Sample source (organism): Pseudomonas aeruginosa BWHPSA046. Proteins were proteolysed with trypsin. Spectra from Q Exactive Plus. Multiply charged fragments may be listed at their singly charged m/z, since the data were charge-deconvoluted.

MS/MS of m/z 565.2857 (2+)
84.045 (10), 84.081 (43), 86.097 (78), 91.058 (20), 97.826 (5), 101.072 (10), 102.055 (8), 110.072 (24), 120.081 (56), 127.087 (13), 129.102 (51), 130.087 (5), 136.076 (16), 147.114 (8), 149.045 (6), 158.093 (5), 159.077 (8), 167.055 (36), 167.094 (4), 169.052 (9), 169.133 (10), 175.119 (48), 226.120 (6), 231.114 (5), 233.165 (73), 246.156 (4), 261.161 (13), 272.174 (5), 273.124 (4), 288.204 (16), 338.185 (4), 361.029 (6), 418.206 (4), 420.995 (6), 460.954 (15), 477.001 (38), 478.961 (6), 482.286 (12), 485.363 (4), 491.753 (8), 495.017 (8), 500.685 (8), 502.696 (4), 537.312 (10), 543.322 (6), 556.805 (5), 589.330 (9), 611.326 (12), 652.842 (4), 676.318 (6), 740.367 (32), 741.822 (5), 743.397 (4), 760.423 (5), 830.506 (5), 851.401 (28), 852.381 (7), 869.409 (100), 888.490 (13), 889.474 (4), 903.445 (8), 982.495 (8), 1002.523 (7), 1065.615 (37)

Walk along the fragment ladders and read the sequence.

At charge 2+, a precursor m/z of 565.2857 gives a neutral mass of 1128.557 Da.

In the y series, reading runs from the C-terminus and begins at water plus a proton (19.018):
y1 175.119: +156.101 = R
y2 288.204: +113.085 = L/I
y4 482.286: +194.082 = a gap consistent with G + H
y5 611.326: +129.040 = E
y6 740.367: +129.041 = E
y7 869.409: +129.042 = E
y8 982.495: +113.086 = L/I
Remaining mass between the last y ion and MH+: 147.07 = F

Together the steps give FLEEE[194.082]LR, with each open stretch written as its mass. Each L may be isoleucine.

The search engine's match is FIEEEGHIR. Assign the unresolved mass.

The gap of 194.082 is GH, calculated 194.080.
The whole peptide comes to 1128.556 Da, against 1128.557 measured.

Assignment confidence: very high, 99%
Ion assignments: 175.119 (y1) | 288.204 (y2) | 482.286 (y4) | 611.326 (y5) | 740.367 (y6) | 869.409 (y7) | 982.495 (y8) | 491.753 (y8++) | 261.161 (b2) | 158.093 (y1-NH3) | 851.401 (y7-H2O) | 852.381 (y7-NH3) | 233.165 (a2) | 84.045 (immonium E-H2O) | 86.097 (immonium L/I) | 102.055 (immonium E) | 110.072 (immonium H) | 120.081 (immonium F)